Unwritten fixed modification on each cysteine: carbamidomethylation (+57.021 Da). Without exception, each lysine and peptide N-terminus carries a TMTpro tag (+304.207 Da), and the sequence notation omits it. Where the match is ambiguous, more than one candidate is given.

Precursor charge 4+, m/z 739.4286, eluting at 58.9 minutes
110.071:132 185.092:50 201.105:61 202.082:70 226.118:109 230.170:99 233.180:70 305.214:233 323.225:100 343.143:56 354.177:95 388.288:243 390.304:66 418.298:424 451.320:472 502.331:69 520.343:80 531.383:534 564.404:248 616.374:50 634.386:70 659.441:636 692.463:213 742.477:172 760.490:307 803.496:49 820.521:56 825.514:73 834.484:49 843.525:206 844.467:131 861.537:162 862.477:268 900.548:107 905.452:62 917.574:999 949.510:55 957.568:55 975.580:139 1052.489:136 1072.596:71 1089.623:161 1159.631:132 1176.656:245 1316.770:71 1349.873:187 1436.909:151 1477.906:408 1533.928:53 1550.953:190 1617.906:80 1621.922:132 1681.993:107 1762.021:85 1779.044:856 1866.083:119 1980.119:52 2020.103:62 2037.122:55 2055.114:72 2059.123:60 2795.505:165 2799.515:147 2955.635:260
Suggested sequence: LLQTTNNSPMNSKPQQIK
Certainty: very high, 99%
Molecular formula: C110[13C]21H223N29[15N]6O38S | Monoisotopic mass: 2953.6841 Da | Mass error: +0.4 ppm | Explained intensity: 76% | Cleavages seen: 17 of 17
Ions assigned:
110.071 132 none
185.092 50 SP internal
201.105 61 none
202.082 70 NS internal
226.118 109 PQ internal
230.170 99 none
233.180 70 none
305.214 233 whole tag
323.225 100 none
343.143 56 PMN internal
354.177 95 PQQ internal
388.288 243 none
390.304 66 a1
418.298 424 b1
451.320 472 y1
502.331 69 SK-H2O internal
520.343 80 SK internal
531.383 534 b2
564.404 248 y2
616.374 50 NSK-H2O internal
634.386 70 NSK internal
659.441 636 b3
692.463 213 y3
742.477 172 b4-H2O
760.490 307 b4
803.496 49 y4-NH3
820.521 56 y4
825.514 73 none
834.484 49 none
843.525 206 b5-H2O
844.467 131 none
861.537 162 b5
862.477 268 PMNSK internal
900.548 107 y5-NH3
905.452 62 none
917.574 999 y5
949.510 55 none
957.568 55 b6-H2O
975.580 139 b6
1052.489 136 none
1072.596 71 b7-NH3
1089.623 161 b7
1159.631 132 b8-NH3
1176.656 245 b8
1316.770 71 none
1349.873 187 y6
1436.909 151 y7
1477.906 408 none
1533.928 53 y8-NH3
1550.953 190 y8
1617.906 80 none
1621.922 132 none
1681.993 107 y9
1762.021 85 y10-NH3
1779.044 856 y10
1866.083 119 y11
1980.119 52 y12
2020.103 62 b13-H2O
2037.122 55 none
2055.114 72 none
2059.123 60 none
2795.505 165 none
2799.515 147 none
2955.635 260 none

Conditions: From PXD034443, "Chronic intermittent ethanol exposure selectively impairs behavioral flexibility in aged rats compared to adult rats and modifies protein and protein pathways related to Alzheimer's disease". Species: Rattus norvegicus. Experimental condition: material: hippocampus; time: aged (70 weeks old at start); tmt mix: ethanol gavage and water gavage rats; fraction: 20. The proteins had been digested by trypsin. Spectra were acquired on Q Exactive HF.